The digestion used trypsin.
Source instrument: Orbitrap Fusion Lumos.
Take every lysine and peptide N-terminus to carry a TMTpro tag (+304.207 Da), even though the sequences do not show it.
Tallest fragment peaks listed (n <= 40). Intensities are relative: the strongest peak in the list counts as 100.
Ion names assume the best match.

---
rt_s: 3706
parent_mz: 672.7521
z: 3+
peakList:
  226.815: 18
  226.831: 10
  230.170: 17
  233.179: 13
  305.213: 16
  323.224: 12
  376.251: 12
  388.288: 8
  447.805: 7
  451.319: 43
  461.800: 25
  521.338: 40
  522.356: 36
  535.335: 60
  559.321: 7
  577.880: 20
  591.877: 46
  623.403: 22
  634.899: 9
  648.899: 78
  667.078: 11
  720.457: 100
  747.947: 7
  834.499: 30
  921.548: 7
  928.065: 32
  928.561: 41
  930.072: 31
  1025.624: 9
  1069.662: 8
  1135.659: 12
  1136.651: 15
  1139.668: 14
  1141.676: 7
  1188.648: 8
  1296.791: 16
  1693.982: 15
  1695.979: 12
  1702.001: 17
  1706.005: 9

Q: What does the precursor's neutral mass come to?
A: The value is 2015.234 Da, the product of (m/z − 1.00728) and 3.

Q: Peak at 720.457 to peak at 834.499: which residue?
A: For a gap of 114.042, the match is asparagine (N), with residue mass 114.043.

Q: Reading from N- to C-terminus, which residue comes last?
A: Lysine, written K.

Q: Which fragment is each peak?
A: y1 at 451.32 | y2 at 522.36 | y3 at 623.40 | y4 at 720.46 | y5 at 834.50 | b1 at 376.25 | b3++ at 461.80 | b4 at 1069.66 | b4++ at 535.34 | b5++ at 591.88 | b6 at 1296.79 | b6++ at 648.90 | b8++ at 747.95 | p-NH3+++ at 667.08 | tag ion at 305.21

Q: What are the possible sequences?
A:
1. AKNFLNPTAK [99%]

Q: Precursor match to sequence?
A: Taking 672.7523 as the calculated m/z, the error equals -0.2 ppm.